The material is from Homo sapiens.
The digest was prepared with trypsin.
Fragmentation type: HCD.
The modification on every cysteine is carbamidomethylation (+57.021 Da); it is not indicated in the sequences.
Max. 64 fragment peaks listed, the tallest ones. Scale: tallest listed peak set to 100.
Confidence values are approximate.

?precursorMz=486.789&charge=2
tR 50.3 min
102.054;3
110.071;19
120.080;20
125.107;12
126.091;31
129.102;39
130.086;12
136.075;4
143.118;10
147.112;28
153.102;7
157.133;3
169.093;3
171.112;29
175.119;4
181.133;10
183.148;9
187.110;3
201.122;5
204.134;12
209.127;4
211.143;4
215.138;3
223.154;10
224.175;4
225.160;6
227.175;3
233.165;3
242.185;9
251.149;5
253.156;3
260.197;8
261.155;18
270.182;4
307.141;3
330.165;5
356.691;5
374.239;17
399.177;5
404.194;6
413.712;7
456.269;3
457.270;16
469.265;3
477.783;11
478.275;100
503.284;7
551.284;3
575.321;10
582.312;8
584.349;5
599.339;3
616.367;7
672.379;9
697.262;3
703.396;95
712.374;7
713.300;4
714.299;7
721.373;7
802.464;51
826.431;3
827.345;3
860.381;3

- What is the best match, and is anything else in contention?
  * [+42.0106]-KVSLELGGK (99%)

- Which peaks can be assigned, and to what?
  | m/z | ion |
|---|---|
| 147.11 | y1 |
| 204.13 | y2 |
| 261.16 | y3 |
| 374.24 | y4 |
| 503.28 | y5 |
| 616.37 | y6 |
| 703.40 | y7 |
| 802.46 | y8 |
| 171.11 | b1 |
| 270.18 | b2 |
| 599.34 | b5 |
| 129.10 | y1-H2O |
| 130.09 | y1-NH3 |
| 187.11 | y2-NH3 |
| 253.16 | b2-NH3 |
| 582.31 | b5-NH3 |
| 143.12 | a1 |
| 242.19 | a2 |
| 477.78 | precursor-H2O++ |
| 478.28 | precursor-NH3++ |
| 201.12 | internal-SL |
| 330.17 | internal-SLE |
| 102.05 | Imm-E |

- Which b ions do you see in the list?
  b1, b2 and b5.